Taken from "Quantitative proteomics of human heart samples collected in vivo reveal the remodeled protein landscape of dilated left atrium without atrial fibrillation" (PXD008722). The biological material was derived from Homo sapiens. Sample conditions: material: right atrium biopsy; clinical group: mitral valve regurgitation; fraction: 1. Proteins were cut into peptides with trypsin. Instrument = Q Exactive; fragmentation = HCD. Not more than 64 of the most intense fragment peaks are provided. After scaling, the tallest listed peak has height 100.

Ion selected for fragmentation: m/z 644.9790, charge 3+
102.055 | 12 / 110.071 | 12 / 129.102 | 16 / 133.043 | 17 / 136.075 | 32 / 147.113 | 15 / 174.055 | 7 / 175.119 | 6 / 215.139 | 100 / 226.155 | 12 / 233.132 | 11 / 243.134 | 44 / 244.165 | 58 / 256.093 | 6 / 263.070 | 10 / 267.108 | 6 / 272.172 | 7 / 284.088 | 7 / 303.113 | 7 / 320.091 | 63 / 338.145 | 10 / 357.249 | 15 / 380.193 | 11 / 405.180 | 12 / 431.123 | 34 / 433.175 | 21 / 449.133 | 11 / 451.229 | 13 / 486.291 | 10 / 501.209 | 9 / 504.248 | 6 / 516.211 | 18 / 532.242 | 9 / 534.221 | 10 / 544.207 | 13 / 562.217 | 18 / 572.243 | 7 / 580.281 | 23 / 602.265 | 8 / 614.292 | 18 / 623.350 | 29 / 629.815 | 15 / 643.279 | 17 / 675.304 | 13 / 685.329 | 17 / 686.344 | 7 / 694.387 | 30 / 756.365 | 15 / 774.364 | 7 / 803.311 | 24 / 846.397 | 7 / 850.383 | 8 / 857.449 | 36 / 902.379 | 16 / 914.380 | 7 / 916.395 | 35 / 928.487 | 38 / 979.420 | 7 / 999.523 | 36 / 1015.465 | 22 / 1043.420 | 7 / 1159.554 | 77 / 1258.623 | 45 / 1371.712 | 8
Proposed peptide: IEGDM(+15.99)IVC(+57.02)AAYAHELPK (confident, 99%)
Molecular formula: C84H133N21O27S2
Mass error: +1.6 ppm
Backbone bonds with an ion: 13 of 16
From protein: Large ribosomal subunit protein uL18 (RPL5, P46777)
Species: Homo sapiens
Precursor neutral mass: 1931.915 Da
Fragment matches:
102.055 | 12 <immonium E> / 110.071 | 12 <immonium H> / 129.102 | 16 <y(1)-H2O> / 133.043 | 17 <immonium C(cam)> / 136.075 | 32 <immonium Y> / 147.113 | 15 <y(1)> / 174.055 | 7 <unassigned> / 175.119 | 6 <unassigned> / 215.139 | 100 <a(2)> / 226.155 | 12 <y(2)-H2O> / 233.132 | 11 <unassigned> / 243.134 | 44 <b(2)> / 244.165 | 58 <y(2)> / 256.093 | 6 <unassigned> / 263.070 | 10 <internal-DM(+15.99)> / 267.108 | 6 <internal-HE> / 272.172 | 7 <unassigned> / 284.088 | 7 <unassigned> / 303.113 | 7 <internal-C(+57.02)AA> / 320.091 | 63 <internal-GDM(+15.99)> / 338.145 | 10 <internal-AHE> / 357.249 | 15 <y(3)> / 380.193 | 11 <internal-HEL> / 405.180 | 12 <unassigned> / 431.123 | 34 <unassigned> / 433.175 | 21 <internal-GDM(+15.99)I> / 449.133 | 11 <internal-EGDM(+15.99)> / 451.229 | 13 <internal-AHEL> / 486.291 | 10 <y(4)> / 501.209 | 9 <internal-YAHE> / 504.248 | 6 <unassigned> / 516.211 | 18 <unassigned> / 532.242 | 9 <unassigned> / 534.221 | 10 <a(5)> / 544.207 | 13 <b(5)-H2O> / 562.217 | 18 <b(5)> / 572.243 | 7 <unassigned> / 580.281 | 23 <y(10)²⁺> / 602.265 | 8 <unassigned> / 614.292 | 18 <unassigned> / 623.350 | 29 <y(5)> / 629.815 | 15 <y(11)²⁺> / 643.279 | 17 <unassigned> / 675.304 | 13 <b(6)> / 685.329 | 17 <unassigned> / 686.344 | 7 <unassigned> / 694.387 | 30 <y(6)> / 756.365 | 15 <b(7)-H2O> / 774.364 | 7 <b(7)> / 803.311 | 24 <unassigned> / 846.397 | 7 <unassigned> / 850.383 | 8 <unassigned> / 857.449 | 36 <y(7)> / 902.379 | 16 <unassigned> / 914.380 | 7 <unassigned> / 916.395 | 35 <b(8)-H2O> / 928.487 | 38 <y(8)> / 979.420 | 7 <unassigned> / 999.523 | 36 <y(9)> / 1015.465 | 22 <unassigned> / 1043.420 | 7 <unassigned> / 1159.554 | 77 <y(10)> / 1258.623 | 45 <y(11)> / 1371.712 | 8 <y(12)>